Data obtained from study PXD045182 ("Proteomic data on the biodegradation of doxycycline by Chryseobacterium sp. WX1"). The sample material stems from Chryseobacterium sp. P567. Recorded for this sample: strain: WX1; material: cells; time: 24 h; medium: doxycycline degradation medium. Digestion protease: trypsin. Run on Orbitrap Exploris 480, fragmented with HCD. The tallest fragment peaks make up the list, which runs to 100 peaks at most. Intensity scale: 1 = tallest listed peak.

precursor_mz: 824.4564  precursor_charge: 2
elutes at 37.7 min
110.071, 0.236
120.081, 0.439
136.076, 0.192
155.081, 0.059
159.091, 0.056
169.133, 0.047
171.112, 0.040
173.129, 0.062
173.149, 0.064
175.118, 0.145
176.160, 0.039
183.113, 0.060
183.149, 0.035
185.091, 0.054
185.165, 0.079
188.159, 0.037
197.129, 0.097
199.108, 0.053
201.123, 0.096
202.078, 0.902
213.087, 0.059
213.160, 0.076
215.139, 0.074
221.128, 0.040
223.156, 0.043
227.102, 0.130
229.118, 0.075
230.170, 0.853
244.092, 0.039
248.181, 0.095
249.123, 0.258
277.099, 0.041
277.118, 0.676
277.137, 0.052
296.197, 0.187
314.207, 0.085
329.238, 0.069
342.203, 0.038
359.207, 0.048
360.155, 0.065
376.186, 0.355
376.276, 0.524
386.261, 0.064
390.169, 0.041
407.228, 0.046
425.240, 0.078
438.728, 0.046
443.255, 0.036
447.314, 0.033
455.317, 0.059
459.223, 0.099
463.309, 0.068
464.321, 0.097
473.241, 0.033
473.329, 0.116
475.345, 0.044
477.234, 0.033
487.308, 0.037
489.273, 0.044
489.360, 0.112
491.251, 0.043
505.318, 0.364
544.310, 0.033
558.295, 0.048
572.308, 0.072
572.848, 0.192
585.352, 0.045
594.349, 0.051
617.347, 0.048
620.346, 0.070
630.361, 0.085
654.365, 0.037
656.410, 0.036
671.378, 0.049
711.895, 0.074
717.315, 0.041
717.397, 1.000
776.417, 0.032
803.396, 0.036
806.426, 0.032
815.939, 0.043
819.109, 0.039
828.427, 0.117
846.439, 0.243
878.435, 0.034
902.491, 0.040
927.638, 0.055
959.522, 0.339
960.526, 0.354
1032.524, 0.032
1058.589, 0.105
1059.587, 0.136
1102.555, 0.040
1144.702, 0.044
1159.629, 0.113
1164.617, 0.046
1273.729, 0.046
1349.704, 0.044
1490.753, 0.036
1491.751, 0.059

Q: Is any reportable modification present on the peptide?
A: Yes. To report: a TMT 6/10/11-plex tag on K12.

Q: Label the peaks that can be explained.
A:
| m/z | ion |
|---|---|
| 376.276 | y1 |
| 505.318 | y2 |
| 620.346 | y3 |
| 717.397 | y4 |
| 846.439 | y5 |
| 959.522 | y6 |
| 1058.589 | y7 |
| 1159.629 | y8 |
| 277.118 | b2 |
| 376.186 | b3 |
| 489.273 | b4 |
| 487.308 | y2-H2O |
| 828.427 | y5-H2O |
| 572.308 | b5-H2O |
| 671.378 | b6-H2O |
| 249.123 | a2 |
| 815.939 | precursor-NH3^2+ |
| 173.129 | int(TV-CO) |
| 183.113 | int(TV-H2O) |
| 185.091 | int(PD-CO) |
| 185.165 | int(VL-CO) |
| 197.129 | int(LT-H2O) |
| 199.108 | int(EP-CO) |
| 201.123 | int(TV) |
| 213.087 | int(PD) |
| 213.160 | int(VL) |
| 215.139 | int(LT) |
| 227.102 | int(EP) |
| 229.118 | int(EV) |
| 296.197 | int(VLT-H2O) |
| 314.207 | int(VLT) |
| 342.203 | int(EVL) |
| 120.081 | imm(F) |
| 230.170 | tag ion |
| 960.526 | y6 iso1 |
| 1059.587 | y7 iso1 |

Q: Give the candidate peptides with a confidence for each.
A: FEVLTVLEPDEK(tmt) (prob. 0.99)

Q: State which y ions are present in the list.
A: y1, y2, y3, y4, y5, y6, y7 and y8.

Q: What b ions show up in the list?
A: b2, b3 and b4.

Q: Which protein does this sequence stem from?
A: ATP-dependent Clp protease ATP-binding subunit (EU348_11715, A0A411DN71, Chryseobacterium indologenes), residues 342 to 353.

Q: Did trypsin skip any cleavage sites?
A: No missed cleavages.